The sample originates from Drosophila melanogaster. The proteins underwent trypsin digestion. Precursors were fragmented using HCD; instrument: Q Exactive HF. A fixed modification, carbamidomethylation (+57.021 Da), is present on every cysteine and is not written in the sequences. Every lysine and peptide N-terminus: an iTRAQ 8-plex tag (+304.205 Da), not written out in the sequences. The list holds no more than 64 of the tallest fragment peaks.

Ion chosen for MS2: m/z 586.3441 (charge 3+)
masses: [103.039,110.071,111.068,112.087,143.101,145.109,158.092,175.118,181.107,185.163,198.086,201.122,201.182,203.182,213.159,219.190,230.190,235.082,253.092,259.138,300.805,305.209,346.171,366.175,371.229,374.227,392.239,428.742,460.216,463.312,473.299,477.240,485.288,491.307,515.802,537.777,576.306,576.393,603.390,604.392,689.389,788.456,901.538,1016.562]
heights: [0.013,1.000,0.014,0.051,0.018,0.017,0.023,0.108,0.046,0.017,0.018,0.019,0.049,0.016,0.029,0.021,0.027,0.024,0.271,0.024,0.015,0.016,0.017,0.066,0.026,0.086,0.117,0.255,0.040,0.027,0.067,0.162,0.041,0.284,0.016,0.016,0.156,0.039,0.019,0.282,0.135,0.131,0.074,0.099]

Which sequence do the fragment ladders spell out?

Converting the precursor at m/z 586.3441 (3+) to neutral mass gives 1756.010 Da.

y ladder, read from the C-terminal end, beginning with water plus a proton (19.018):
y1 175.118: +156.100 = R
y ion 477.240: +302.122 = an unassigned stretch
y ion 576.306: +99.066 = V
y ion 689.389: +113.083 = L/I
y ion 788.456: +99.067 = V
y ion 901.538: +113.082 = L/I
y ion 1016.562: +115.024 = D
From the last y ion to the whole peptide (MH+): 740.46 = an unassigned stretch

b ladder, read from the N-terminal end, beginning with a proton (1.007):
b1 392.239: +391.232 = S with the terminal +304.21
b2 491.307: +99.068 = V
b3 604.392: +113.085 = L/I

From b 604.392, y 1016.562 and the neutral mass: 137.07 = H

These singly charged ions give only part of the sequence: SVLHDLVLV[gap 302.122]R. Each L may be isoleucine.

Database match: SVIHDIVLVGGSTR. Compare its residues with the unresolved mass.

- GGST: calculated 302.123, observed 302.122
Total: 1756.015 Da calculated, 1756.010 Da from the precursor.

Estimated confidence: 99%
Fragment ions: 110.071 imm(H); 112.087 imm(R-NH3); 158.092 y1-NH3; 175.118 y1; 185.163 VI-CO internal; 213.159 VI internal; 253.092 HD internal; 259.138 y2-NH3; 305.209 cleaved tag; 346.171 y3-NH3; 366.175 IHD internal; 371.229 b4++; 392.239 b1; 428.742 b5++; 460.216 y5-NH3; 463.312 a2; 473.299 b2-H2O; 477.240 y5; 485.288 b6++; 491.307 b2; 576.306 y6; 576.393 a3; 604.392 b3; 689.389 y7; 788.456 y8; 901.538 y9; 1016.562 y10